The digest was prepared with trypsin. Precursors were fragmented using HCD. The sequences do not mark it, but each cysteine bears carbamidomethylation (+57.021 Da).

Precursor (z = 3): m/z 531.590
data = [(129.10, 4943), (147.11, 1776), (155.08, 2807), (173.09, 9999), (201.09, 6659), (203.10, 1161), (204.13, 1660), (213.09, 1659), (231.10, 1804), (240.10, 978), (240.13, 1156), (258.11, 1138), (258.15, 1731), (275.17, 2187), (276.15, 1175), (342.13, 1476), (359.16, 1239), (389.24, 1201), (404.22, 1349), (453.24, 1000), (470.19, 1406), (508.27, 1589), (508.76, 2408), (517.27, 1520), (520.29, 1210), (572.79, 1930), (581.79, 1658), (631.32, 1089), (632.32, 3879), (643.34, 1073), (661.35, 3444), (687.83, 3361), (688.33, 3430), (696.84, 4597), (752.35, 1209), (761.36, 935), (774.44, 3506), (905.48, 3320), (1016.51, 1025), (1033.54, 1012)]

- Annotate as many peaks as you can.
  y1 +K 147.11, y2 +G 204.13, y3 +A 275.17, y4 +E 404.22, y6 +EK 661.35, y7 +I 774.44, y8 +M 905.48, y8(2+) 453.24, y9 +Q 1033.54, y9(2+) 517.27, y10(2+) +E 581.79, y11(2+) +T 632.32, y12(2+) +E 696.84, y13(2+) +E 761.36, b2 +AE 201.09, y1-18 129.10, y3-17 258.15, y6-18 643.34, y9-17 1016.51, y9-18(2+) 508.27, y9-17(2+) 508.76, y10-18(2+) 572.79, y12-18(2+) 687.83, y13-18(2+) 752.35, a2 173.09, internal ET-28 203.10, internal ET-18 213.09, internal ET 231.10, internal EQ-18 240.10, internal EQ 258.11, internal TEQ 359.16, y12-18(2+) isotope 688.33

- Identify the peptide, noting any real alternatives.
  AEETEQMIEKEAGK 99%

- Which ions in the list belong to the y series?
  y1, y2, y3, y4, y6, y7, y8, y9, y10, y11, y12 and y13.